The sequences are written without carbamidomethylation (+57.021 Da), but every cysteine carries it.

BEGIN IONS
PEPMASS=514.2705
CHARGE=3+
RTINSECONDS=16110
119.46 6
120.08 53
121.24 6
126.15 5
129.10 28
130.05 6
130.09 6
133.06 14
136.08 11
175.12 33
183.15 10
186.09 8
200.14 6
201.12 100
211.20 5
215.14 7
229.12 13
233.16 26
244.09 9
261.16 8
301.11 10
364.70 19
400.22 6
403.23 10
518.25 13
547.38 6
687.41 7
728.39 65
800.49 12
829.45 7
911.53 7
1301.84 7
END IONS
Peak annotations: 175.12 is y(1), 403.23 is y(3), 518.25 is y(4), 728.39 is y(6), 364.70 is y(6)++, 829.45 is y(7), 244.09 is b(2), 301.11 is b(3), 400.22 is int. ANIT
Proposed sequence: DQGLANITPLDLDR, very strong, 99%
Mods: none; Chemical formula: C65H109N19O24; Calculated mass: 1539.7893 Da; Mass error: +0.2 ppm; Explained intensity: 32%; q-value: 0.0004; Protein: Amidohydrolase 3 domain-containing protein (TRIADDRAFT_62053, B3SCP8); Residues: 376-389; Precursor neutral mass: 1539.790 Da

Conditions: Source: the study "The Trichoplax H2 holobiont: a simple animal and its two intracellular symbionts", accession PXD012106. Sample origin: Trichoplax sp. H2. The sample: material: whole animals. Digestion protease: trypsin. Recorded with HCD fragmentation (instrument: Q Exactive).